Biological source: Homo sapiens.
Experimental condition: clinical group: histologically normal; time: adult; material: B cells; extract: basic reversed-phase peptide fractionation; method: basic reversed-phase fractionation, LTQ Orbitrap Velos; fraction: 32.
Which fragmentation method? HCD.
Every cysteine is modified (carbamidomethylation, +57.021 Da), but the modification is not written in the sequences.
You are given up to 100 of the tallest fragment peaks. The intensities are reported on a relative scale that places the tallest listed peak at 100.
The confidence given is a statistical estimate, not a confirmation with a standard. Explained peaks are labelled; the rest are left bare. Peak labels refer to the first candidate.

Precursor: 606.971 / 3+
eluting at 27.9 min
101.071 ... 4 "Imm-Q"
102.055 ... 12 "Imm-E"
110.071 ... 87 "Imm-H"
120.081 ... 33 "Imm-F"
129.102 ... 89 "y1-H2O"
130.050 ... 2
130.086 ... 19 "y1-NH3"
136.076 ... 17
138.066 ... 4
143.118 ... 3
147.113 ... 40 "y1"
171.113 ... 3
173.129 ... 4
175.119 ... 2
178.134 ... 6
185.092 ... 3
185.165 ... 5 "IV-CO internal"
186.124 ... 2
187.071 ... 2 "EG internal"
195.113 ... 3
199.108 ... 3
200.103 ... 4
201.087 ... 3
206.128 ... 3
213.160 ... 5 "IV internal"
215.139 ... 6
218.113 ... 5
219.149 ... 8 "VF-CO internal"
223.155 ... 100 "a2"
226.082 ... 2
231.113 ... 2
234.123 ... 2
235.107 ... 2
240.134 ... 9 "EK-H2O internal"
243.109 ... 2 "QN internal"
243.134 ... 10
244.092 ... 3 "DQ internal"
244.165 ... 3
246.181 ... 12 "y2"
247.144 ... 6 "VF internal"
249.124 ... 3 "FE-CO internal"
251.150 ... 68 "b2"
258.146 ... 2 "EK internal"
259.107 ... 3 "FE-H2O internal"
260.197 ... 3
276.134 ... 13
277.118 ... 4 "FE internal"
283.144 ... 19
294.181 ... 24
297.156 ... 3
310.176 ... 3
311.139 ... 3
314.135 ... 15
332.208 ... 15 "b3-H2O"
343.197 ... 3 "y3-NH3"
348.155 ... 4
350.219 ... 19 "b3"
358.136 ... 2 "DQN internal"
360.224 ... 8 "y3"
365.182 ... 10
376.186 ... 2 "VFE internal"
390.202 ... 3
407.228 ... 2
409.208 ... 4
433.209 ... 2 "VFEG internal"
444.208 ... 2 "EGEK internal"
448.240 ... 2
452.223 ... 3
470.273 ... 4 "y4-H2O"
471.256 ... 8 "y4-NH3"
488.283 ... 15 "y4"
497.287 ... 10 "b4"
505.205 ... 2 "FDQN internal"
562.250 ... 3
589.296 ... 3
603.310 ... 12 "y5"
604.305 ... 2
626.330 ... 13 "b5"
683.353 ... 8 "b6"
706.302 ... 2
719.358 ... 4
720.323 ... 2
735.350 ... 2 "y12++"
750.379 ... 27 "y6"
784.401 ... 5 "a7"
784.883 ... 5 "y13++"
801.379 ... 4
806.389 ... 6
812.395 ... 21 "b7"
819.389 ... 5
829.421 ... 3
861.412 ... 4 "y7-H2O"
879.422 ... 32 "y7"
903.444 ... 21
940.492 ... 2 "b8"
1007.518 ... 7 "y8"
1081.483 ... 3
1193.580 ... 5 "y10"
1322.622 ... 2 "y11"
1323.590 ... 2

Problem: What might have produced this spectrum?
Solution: HIVFEGEKEFDQNVK
Probability correct: 0.99